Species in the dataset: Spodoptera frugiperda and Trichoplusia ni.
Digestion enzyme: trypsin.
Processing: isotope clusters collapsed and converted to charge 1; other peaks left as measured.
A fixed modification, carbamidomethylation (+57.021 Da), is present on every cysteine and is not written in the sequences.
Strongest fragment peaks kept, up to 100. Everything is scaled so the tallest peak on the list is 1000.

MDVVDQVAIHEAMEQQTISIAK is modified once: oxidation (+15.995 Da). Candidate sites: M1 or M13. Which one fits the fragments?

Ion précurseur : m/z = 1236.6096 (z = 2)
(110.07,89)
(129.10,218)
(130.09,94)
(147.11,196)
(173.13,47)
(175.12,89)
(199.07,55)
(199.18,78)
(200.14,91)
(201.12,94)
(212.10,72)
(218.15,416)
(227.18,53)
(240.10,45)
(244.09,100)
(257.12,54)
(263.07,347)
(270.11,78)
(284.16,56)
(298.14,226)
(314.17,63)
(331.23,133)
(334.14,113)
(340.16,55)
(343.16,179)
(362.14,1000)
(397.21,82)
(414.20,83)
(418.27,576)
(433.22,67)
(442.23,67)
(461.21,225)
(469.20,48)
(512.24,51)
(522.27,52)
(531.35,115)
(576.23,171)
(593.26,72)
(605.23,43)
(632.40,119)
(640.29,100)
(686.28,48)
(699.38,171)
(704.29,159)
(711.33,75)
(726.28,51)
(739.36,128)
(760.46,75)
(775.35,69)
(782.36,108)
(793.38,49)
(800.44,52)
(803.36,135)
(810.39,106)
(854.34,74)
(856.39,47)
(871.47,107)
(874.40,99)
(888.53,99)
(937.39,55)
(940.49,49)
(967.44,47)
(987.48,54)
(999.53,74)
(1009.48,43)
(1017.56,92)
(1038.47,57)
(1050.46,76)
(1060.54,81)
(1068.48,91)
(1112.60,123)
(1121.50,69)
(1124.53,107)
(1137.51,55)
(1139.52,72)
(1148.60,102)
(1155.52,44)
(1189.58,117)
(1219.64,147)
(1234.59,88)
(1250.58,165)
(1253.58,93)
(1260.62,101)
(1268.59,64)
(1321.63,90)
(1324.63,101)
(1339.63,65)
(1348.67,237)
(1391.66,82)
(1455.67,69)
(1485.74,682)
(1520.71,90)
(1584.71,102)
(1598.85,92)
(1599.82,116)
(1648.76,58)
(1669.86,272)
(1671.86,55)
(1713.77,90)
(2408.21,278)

b2 at 263.07, b3 at 362.14 and y13 at 1485.74: consistent with M1, not with M13. The site is M1, and the peptide is written M[Oxidation]DVVDQVAIHEAMEQQTISIAK.

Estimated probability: 99%
Peak assignments: 147.11 y1, 218.15 y2, 331.23 y3, 418.27 y4, 531.35 y5, 632.40 y6, 760.46 y7, 1017.56 y9, 1148.60 y10, 1219.64 y11, 1348.67 y12, 1485.74 y13, 1669.86 y15, 263.07 b2, 362.14 b3, 461.21 b4, 576.23 b5, 704.29 b6, 803.36 b7, 874.40 b8, 987.48 b9, 1124.53 b10, 1253.58 b11, 1324.63 b12, 1455.67 b13, 1584.71 b14, 129.10 y1-H2O, 130.09 y1-NH3, 200.14 y2-H2O, 201.12 y2-NH3, 940.49 y17-NH3²⁺, 199.07 b2-CH4SO, 298.14 b3-CH4SO, 397.21 b4-CH4SO, 512.24 b5-CH4SO, 640.29 b6-CH4SO, 686.28 b6-H2O, 739.36 b7-CH4SO, 856.39 b8-H2O, 1060.54 b10-CH4SO, 1189.58 b11-CH4SO, 1260.62 b12-CH4SO, 1391.66 b13-CH4SO, 1520.71 b14-CH4SO, 1648.76 b15-CH4SO, 334.14 a3, 244.09 int. DQ, 257.12 int. QQ, 314.17 int. DVV, 343.16 int. VDQ, 414.20 int. DQVA, 442.23 int. VVDQ, 110.07 imm(H)